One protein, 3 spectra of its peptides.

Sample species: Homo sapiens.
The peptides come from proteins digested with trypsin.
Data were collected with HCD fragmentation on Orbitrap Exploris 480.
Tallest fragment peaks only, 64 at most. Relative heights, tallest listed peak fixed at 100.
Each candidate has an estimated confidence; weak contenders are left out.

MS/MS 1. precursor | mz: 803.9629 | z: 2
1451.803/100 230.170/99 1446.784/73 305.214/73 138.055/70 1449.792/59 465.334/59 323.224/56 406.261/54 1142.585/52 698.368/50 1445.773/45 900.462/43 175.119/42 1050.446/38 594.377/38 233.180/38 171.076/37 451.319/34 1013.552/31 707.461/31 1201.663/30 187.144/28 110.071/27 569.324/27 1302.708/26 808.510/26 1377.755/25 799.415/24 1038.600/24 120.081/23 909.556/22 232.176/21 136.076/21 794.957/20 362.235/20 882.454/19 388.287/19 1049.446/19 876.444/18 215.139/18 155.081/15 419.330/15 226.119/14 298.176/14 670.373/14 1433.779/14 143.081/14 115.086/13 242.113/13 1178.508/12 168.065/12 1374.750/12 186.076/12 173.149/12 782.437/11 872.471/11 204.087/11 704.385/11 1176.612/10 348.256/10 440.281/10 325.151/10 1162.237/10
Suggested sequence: [+304.2071]-TYETTLE[+14.0157]K[+304.2071] 0.90
Ion assignments:
immonium Y: 136.076
tag ion: 305.214
b1: 406.261
y1: 451.319
b2: 569.324
y2: 594.377
a3: 670.373
b3: 698.368
y3: 707.461
precursor-H2O++: 794.957
b4: 799.415
y4: 808.510
a5: 872.471
b5-H2O: 882.454
b5: 900.462
y5: 909.556
b6: 1013.552
y6: 1038.600
y7: 1201.663

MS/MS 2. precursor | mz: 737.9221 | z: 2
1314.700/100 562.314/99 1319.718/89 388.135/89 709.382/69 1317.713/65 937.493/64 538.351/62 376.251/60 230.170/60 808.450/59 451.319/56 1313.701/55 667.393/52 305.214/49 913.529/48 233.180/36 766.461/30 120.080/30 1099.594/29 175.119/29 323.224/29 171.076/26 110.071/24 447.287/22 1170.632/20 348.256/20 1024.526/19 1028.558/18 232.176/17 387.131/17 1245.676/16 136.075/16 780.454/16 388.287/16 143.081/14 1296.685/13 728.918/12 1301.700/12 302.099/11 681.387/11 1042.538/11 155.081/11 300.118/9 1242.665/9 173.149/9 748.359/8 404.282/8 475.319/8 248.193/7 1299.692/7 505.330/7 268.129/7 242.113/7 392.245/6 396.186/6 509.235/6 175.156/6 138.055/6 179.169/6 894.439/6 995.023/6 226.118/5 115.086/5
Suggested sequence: [+304.2071]-AADFVESK[+304.2071] 0.99
Ion assignments:
immonium F: 120.080
tag ion: 305.214
a1: 348.256
b1: 376.251
b2: 447.287
y1: 451.319
y2: 538.351
b3: 562.314
y3: 667.393
a4: 681.387
b4: 709.382
precursor-H2O++: 728.918
y4: 766.461
a5: 780.454
b5: 808.450
y5: 913.529
b6: 937.493
b7: 1024.526
y6: 1028.558
y7: 1099.594

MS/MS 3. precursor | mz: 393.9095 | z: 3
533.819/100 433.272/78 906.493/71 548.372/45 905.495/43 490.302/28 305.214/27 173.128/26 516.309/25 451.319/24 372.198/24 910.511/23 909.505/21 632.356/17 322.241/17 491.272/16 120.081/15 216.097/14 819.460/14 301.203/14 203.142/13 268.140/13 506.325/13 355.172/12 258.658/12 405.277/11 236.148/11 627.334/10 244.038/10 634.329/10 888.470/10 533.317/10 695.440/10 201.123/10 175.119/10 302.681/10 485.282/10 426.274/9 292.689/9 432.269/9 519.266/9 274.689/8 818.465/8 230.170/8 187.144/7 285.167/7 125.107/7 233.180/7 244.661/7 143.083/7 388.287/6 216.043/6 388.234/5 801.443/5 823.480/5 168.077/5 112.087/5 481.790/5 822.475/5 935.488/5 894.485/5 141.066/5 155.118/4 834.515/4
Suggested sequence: LSQRFPK[+304.2071] 0.99
Ion assignments:
immonium R-NH3: 112.087
immonium F: 120.081
a2: 173.128
b2: 201.123
y2++: 274.689
tag ion: 305.214
int(SQR): 372.198
precursor-NH3+++: 388.234
y4++: 426.274
y1: 451.319
y5-NH3++: 481.790
b4: 485.282
y5++: 490.302
int(SQRF): 519.266
y6++: 533.819
y2: 548.372
b5: 632.356
y3: 695.440
y4-NH3: 834.515

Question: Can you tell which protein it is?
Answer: Albumin (ALB, P02768).

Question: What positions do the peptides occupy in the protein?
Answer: LSQRFPK (243-249), AADFVESK (330-337), TYETTLEK (376-383).

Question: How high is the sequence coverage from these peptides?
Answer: They account for 23 of the protein's 609 residues (4%).